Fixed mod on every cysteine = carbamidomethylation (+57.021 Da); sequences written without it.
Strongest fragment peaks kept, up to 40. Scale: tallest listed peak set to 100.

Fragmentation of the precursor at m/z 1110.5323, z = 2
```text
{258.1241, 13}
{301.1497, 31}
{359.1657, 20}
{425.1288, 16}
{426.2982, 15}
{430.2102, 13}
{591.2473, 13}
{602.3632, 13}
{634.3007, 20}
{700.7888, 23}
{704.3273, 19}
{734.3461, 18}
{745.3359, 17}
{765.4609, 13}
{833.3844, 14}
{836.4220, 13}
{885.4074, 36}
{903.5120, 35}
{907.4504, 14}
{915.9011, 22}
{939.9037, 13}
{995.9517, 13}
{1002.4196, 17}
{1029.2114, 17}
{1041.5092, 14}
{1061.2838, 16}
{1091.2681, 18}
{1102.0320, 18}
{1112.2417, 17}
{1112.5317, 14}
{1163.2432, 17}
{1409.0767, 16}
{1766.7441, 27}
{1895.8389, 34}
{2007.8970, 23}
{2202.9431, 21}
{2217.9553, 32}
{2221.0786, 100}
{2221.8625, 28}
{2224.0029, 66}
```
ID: VILQPDVHPGNCWAFQGPQG (0.45); alternatively another sequence or form (0.55)
Fragment matches: [(301.1497, "y3"), (704.3273, "y7"), (765.4609, "b7"), (995.9517, "y18-17(2+)"), (1102.0320, "p-17(2+)"), (1766.7441, "y16"), (2007.8970, "y18")]

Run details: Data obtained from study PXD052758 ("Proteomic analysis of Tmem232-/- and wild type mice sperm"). Sample source (organism): Mus musculus. Recorded for this sample: material: sperm from caudal epididymis; time: 8 weeks old; multiplexed genotypes: Tmem232 knockout and wild type. The sample was digested using trypsin. The measurements were made on timsTOF Pro. Peaks come from MaxQuant's processed lists, in which most multiply charged fragments are given as 1+.